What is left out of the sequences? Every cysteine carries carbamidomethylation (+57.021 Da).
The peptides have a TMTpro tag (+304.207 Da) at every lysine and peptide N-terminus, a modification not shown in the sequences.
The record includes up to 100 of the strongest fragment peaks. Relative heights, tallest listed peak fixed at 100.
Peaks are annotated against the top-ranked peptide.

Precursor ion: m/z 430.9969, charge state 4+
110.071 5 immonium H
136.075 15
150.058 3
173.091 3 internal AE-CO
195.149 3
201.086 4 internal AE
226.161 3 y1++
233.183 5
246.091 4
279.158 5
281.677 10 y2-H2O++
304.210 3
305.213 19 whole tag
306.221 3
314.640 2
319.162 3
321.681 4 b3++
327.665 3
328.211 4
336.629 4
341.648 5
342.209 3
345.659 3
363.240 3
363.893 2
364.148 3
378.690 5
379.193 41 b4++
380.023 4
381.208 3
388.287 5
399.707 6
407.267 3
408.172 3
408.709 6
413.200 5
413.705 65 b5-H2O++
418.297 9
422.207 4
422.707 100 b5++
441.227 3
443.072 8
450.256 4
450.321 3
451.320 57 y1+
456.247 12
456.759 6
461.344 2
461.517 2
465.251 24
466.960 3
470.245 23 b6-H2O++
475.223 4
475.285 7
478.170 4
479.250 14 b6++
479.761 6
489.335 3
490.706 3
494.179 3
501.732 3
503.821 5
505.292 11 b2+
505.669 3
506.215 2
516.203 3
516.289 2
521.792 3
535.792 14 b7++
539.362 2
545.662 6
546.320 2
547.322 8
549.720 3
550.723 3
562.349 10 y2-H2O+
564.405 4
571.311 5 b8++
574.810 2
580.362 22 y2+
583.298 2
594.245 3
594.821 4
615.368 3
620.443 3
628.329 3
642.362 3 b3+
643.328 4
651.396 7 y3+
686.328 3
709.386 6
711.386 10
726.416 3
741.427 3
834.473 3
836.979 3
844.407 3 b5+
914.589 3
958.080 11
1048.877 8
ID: AEHDSILAEK [99%]
Modified residues: only the fixed ones
Chemical formula: C63[13C]14H127N15[15N]4O24
Monoisotopic mass: 1719.9652 Da
Error: -3.9 ppm
Matched intensity: 54%
Backbone bonds with an ion: 8 of 9
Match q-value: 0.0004
From protein: Threonine--tRNA ligase 1, cytoplasmic (TARS1, P26639)
Location: 66-75
Observed mass: 1719.958 Da
Residues the ladder does not order: A1-E2

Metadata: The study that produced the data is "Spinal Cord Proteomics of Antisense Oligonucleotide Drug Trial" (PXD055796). Taxonomy: Homo sapiens. Recorded for this sample: run type: fraction series; material: spinal cord tissue; extract: high-pH reversed-phase peptide fraction; fraction: 58. Proteolysis: trypsin. The fragmentation method was HCD, and the measurements were made on Orbitrap Astral.